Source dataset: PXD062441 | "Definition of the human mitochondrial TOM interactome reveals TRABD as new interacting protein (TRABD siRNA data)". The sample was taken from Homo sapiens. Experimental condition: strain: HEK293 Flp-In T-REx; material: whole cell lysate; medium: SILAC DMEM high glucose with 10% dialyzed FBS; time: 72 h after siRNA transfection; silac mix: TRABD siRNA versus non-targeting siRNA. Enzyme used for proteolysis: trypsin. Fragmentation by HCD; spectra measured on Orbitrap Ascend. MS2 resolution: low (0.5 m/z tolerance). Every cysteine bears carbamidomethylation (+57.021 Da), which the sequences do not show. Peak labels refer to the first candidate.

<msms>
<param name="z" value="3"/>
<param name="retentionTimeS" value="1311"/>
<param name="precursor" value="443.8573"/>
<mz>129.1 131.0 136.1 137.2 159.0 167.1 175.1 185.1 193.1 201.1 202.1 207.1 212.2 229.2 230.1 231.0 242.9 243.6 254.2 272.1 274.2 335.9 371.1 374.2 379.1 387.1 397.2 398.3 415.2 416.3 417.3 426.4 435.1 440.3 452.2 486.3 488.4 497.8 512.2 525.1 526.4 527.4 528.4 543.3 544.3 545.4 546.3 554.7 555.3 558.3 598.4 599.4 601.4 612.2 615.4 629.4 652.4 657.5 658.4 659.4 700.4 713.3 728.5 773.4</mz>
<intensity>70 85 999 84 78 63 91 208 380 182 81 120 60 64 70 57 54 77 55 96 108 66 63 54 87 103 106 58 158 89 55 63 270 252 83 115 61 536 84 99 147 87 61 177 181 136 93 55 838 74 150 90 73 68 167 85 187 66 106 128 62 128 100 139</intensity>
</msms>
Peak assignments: 136.1 imm Y, 555.3 y8²⁺, 497.8 y7²⁺, 193.1 a2, 435.1 y3, 440.3 y6²⁺, 185.1 y1, 598.4 y4, 713.3 y5, 272.1 y2, 167.1 y1-H2O, 254.2 y2-H2O
Likeliest peptide: GYDDR[+10.0083]DYYSR[+10.0083] (confidence 99%)
Elemental formula: C44[13C]12H76N8[15N]8O21 | Theoretical neutral mass: 1328.5536 Da | Error: -2.7 ppm | Matched intensity: 45% | Source protein: Transformer-2 protein homolog beta (TRA2B, P62995) | Location: 229-238 | Taxon: Homo sapiens | Order not fixed by the main ion series: G1-Y2